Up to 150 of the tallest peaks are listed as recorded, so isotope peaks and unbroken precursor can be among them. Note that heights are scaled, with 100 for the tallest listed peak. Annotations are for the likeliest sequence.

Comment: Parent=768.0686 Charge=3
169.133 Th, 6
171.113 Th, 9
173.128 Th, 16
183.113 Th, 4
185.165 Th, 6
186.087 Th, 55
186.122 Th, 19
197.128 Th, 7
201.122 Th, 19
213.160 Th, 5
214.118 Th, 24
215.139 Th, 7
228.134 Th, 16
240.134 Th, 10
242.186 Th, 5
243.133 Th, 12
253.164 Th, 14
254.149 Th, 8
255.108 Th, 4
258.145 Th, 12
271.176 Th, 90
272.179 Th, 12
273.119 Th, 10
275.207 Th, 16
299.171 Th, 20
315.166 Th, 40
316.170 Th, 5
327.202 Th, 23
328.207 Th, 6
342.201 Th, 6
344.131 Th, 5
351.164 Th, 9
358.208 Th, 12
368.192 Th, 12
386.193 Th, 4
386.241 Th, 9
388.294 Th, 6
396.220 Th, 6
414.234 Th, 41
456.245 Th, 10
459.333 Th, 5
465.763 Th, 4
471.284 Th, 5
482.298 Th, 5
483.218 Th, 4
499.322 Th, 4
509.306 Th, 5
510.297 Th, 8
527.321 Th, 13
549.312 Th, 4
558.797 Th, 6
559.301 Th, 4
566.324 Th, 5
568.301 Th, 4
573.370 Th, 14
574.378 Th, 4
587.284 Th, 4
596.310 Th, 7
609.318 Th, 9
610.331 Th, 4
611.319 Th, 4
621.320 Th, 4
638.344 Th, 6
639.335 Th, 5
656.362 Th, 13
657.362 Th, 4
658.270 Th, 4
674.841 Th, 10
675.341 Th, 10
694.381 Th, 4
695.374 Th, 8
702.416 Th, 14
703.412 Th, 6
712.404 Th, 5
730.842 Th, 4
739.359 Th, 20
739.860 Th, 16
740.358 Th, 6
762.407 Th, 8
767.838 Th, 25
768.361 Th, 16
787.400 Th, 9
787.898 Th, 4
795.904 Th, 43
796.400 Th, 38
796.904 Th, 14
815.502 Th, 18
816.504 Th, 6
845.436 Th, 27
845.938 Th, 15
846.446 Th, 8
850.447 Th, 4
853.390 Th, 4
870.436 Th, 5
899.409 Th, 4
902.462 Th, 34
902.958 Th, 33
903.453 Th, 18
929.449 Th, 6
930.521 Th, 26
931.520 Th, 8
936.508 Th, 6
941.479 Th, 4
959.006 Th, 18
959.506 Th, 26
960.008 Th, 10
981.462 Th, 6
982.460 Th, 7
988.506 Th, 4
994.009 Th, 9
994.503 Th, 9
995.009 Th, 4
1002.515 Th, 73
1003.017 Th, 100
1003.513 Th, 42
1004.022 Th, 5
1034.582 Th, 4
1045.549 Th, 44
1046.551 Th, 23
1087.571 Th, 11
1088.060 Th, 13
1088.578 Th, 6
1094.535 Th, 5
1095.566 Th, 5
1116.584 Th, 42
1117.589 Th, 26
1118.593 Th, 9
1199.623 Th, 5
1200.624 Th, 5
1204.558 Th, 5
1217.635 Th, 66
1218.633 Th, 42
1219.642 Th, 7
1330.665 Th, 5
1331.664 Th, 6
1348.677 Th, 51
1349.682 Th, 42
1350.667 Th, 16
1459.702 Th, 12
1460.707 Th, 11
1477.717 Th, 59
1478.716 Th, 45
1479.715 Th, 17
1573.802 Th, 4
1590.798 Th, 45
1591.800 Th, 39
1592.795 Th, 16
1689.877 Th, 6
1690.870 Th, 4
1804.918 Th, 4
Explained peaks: 171.11 = int(GI) | 173.13 = int(IS-CO) | 183.11 = int(IS-H2O) | 185.17 = int(VL-CO) | 186.09 = b3 | 186.12 = int(NV-CO) | 201.12 = int(IS) | 213.16 = int(VL) | 214.12 = int(NV) | 215.14 = int(LE-CO) | 228.13 = int(LN) | 240.13 = int(GIS-H2O) | 242.19 = int(LK) | 243.13 = int(LE) | 258.15 = int(GIS) | 271.18 = a4 | 272.18 = a4 13C | 275.21 = y2 | 299.17 = b4 | 315.17 = int(SLN) | 316.17 = int(SLN) 13C | 327.20 = int(LNV) | 328.21 = int(LNV) 13C | 342.20 = int(VLE) | 368.19 = b5-H2O | 388.29 = y3 | 414.23 = int(SLNV) | 456.25 = int(NVLE) | 459.33 = y4 | 465.76 = y8 2+ | 558.80 = y10 2+ | 559.30 = y10 2+ 13C | 573.37 = y5 | 574.38 = y5 13C | 596.31 = b7-NH3 | 609.32 = y11 2+ | 674.84 = y12 2+ | 675.34 = y12 2+ 13C | 694.38 = b8-H2O | 695.37 = b8-NH3 | 702.42 = y6 | 712.40 = b8 | 730.84 = y13-NH3 2+ | 739.36 = y13 2+ | 739.86 = y13 2+ 13C | 740.36 = y13 2+ 13C2 | 787.40 = y14-NH3 2+ | 787.90 = y14-NH3 2+ 13C | 795.90 = y14 2+ | 796.40 = y14 2+ 13C | 796.90 = y14 2+ 13C2 | 815.50 = y7 | 816.50 = y7 13C | 845.44 = y15 2+ | 845.94 = y15 2+ 13C | 846.45 = y15 2+ 13C2 | 902.46 = y16 2+ | 902.96 = y16 2+ 13C | 903.45 = y16 2+ 13C2 | 930.52 = y8 | 931.52 = y8 13C | 936.51 = b10-H2O | 959.01 = y17 2+ | 959.51 = y17 2+ 13C | 960.01 = y17 2+ 13C2 | 994.01 = y18-NH3 2+ | 994.50 = y18-NH3 2+ 13C | 995.01 = y18-NH3 2+ 13C2 | 1002.52 = y18 2+ | 1003.02 = y18 2+ 13C | 1003.51 = y18 2+ 13C2 | 1004.02 = y18 2+ 13C3 | 1045.55 = y9 | 1046.55 = y9 13C | 1087.57 = y20 2+ | 1116.58 = y10 | 1117.59 = y10 13C | 1118.59 = y10 13C2 | 1199.62 = y11-H2O | 1200.62 = y11-NH3 | 1217.64 = y11 | 1218.63 = y11 13C | 1219.64 = y11 13C2 | 1330.67 = y12-H2O | 1331.66 = y12-NH3 | 1348.68 = y12 | 1349.68 = y12 13C | 1459.70 = y13-H2O | 1460.71 = y13-H2O 13C | 1477.72 = y13 | 1478.72 = y13 13C | 1479.72 = y13 13C2 | 1590.80 = y14 | 1591.80 = y14 13C | 1592.80 = y14 13C2 | 1689.88 = y15 | 1690.87 = y15 13C
Likeliest peptide: GAGISLNVLEMTADDLENALKK
Probability: 0.99
Other possibilities: none in contention
Mass error: -2.0 ppm; Protein match: UDP-glucuronosyltransferase (LOC100755423, G3IET7); Residues: 410-431; Neutral mass: 2301.184 Da

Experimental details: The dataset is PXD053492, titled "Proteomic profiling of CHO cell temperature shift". The material is from Cricetulus griseus. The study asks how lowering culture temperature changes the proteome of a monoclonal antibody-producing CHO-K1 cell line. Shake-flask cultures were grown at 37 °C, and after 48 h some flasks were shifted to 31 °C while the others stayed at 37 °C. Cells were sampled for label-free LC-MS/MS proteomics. Sample conditions: strain: CHO-K1 (monoclonal antibody producing); material: cells; medium: SFM-II; treatment: temperature shift to 31 °C. Protease: trypsin. Instrument: Orbitrap Eclipse (fragmentation by HCD).